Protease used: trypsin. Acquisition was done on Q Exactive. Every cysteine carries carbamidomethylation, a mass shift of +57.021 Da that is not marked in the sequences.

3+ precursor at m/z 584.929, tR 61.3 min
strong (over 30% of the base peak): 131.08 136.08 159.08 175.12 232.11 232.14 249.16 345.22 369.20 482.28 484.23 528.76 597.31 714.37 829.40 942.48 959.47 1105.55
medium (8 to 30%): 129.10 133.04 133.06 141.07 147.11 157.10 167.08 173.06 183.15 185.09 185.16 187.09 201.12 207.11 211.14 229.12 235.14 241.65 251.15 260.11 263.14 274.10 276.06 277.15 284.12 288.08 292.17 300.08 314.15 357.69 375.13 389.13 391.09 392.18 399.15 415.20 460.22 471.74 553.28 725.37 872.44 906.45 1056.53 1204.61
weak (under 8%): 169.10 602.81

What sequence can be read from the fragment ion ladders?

Neutral precursor mass: 1751.765 Da, from m/z 584.929 at charge 3+.

y ladder (C-terminus first), start = water + proton (19.018):
y1 175.12: +156.10 = R
y2 232.14: +57.02 = G
y3 345.22: +113.08 = L/I
y4 482.28: +137.06 = H
y6 714.37: +232.09 = a gap that may be M + T (this step gives no order)
y7 829.40: +115.03 = D
y8 942.48: +113.08 = L/I
y9 1105.55: +163.07 = Y
y10 1204.61: +99.06 = V
Last y ion to whole peptide (MH+): 548.16 = a gap (residues unknown)

The b series goes from the N-terminus, and its starting value is a proton (1.007):
b2 159.08: +158.07 = a gap that may be A + S, or G + T (this step gives no order)
b3 274.10: +115.02 = D
b4 389.13: +115.03 = D

b 389.13 plus y 1204.61 differs from the neutral mass plus two protons by 160.04 = C(+57.02)

Partial sequence: <158.07>DDCVYLD<232.09>HLGR. Each L may be isoleucine.

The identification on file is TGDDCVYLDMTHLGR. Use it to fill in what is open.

158.07 Da is TG, whose residues add up to 158.069.
232.09 Da is MT, whose residues add up to 232.088.
Peptide mass: 1751.761 Da (calculated).

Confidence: 0.99
Peak labels: a2 131.08; imm. C(cam) 133.04; imm. Y 136.08; b2-H2O 141.07; b2 159.08; internal GD 173.06; y1 175.12; internal LD-CO 201.12; internal LD 229.12; internal CV-CO 232.11; y2 232.14; internal VY-CO 235.14; y4++ 241.65; internal YL-CO 249.16; internal HL 251.15; internal CV 260.11; internal VY 263.14; b3 274.10; internal DC 276.06; internal YL 277.15; internal GDD 288.08; y5++ 292.17; y3 345.22; y6++ 357.69; internal DCV 375.13; b4 389.13; internal DDC 391.09; internal YLD 392.18; y7++ 415.20; y8++ 471.74; y4 482.28; y9++ 553.28; y10++ 602.81; y6 714.37; y7 829.40; y8 942.48; y9 1105.55; y10 1204.61